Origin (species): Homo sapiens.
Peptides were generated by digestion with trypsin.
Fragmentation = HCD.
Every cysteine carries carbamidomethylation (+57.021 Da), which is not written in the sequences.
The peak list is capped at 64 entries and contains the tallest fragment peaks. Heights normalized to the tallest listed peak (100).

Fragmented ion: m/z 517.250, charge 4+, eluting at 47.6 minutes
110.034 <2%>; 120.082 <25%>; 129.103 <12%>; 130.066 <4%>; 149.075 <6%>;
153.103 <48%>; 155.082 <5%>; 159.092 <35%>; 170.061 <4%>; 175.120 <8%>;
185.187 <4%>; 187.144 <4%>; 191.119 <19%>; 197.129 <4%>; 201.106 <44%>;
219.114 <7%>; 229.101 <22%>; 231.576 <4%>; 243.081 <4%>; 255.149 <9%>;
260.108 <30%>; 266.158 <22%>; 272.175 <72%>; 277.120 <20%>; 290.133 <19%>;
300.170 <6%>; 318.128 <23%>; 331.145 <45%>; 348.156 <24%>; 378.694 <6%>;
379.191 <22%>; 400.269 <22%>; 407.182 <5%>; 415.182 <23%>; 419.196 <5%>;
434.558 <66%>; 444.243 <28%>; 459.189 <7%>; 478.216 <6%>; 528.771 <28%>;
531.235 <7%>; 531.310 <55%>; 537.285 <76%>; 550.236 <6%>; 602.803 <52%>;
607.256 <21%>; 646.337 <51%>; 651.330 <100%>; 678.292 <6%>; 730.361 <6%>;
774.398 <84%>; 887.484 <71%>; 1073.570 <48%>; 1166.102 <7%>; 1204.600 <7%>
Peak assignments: 175.120: y1 | 272.175: y2 | 400.269: y3 | 531.310: y4 | 266.158: y4^2 | 646.337: y5 | 774.398: y6 | 887.484: y7 | 444.243: y7^2 | 1073.570: y8 | 537.285: y8^2 | 1204.600: y9 | 602.803: y9^2 | 651.330: y10^2 | 434.558: y10^3 | 730.361: y12^2 | 260.108: b2 | 331.145: b3 | 478.216: b4 | 607.256: b5 | 678.292: b6 | 255.149: y2-17 | 378.694: y6-18^2 | 379.191: y6-17^2 | 528.771: y8-17^2 | 243.081: b2-17 | 191.119: internal AF-28 | 201.106: internal PM-28 | 219.114: internal AF | 229.101: internal PM | 277.120: internal FE | 290.133: internal MW-28 | 300.170: internal WL | 318.128: internal MW | 348.156: internal AFE | 415.182: internal PMW | 419.196: internal AFEA | 120.082: imm(F) | 159.092: imm(W)
Best hit: MQAFEASPMWLQDMKPR, secure
Modified residues: none; Cleavages seen: 15 of 16; Taxon: Homo sapiens; Precursor neutral mass: 2064.971 Da; Stretches of unproven order: M1-Q2